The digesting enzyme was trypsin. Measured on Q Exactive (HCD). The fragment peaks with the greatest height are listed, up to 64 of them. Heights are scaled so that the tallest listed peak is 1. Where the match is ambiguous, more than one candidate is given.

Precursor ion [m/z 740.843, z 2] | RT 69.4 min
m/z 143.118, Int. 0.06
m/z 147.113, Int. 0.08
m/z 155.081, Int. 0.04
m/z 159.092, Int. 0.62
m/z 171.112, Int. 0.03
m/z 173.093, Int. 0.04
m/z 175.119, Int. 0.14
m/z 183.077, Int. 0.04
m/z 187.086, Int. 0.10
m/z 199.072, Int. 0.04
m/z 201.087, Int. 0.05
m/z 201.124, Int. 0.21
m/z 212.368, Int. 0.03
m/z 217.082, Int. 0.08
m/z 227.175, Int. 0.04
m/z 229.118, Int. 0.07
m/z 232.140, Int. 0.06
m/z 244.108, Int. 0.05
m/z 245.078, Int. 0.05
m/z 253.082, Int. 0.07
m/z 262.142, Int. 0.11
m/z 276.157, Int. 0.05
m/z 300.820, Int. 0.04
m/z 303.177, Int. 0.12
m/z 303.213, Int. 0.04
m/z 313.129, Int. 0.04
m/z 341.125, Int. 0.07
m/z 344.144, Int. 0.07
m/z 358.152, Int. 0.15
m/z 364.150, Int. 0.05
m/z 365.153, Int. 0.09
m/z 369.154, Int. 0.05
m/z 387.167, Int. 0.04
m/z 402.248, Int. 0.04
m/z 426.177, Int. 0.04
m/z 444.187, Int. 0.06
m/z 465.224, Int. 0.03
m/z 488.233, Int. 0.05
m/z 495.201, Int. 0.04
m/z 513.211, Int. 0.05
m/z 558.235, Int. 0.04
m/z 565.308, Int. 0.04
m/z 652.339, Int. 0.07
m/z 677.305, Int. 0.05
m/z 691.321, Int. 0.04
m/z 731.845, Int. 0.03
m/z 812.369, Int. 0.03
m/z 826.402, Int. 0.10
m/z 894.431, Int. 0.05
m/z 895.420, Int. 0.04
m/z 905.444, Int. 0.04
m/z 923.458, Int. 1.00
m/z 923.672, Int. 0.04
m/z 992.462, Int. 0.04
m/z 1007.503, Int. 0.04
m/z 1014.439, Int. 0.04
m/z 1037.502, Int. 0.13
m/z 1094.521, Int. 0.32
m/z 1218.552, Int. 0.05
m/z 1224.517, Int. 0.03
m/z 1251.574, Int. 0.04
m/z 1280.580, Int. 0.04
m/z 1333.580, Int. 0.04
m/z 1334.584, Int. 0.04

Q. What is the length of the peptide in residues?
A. 14 residues in total.

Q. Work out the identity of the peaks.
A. y(1) (175.119), y(2) (232.140), y(3) (303.177), y(4) (402.248), y(5) (565.308), y(6) (652.339), y(8) (826.402), y(9) (923.458), y(10) (1037.502), y(11) (1094.521), b(2) (201.087), b(3) (387.167), b(4) (444.187), b(5) (558.235), y(9)-H2O (905.444), b(2)-H2O (183.077), b(3)-H2O (369.154), b(4)-H2O (426.177), a(2) (173.093), parent-H2O++ (731.845), int. VA-CO (143.118), int. VA (171.112), int. WG (244.108), int. WGN (358.152), immonium W (159.092)

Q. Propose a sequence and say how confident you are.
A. EAWGNPSSSYVAGR
Confidence: confident, 99%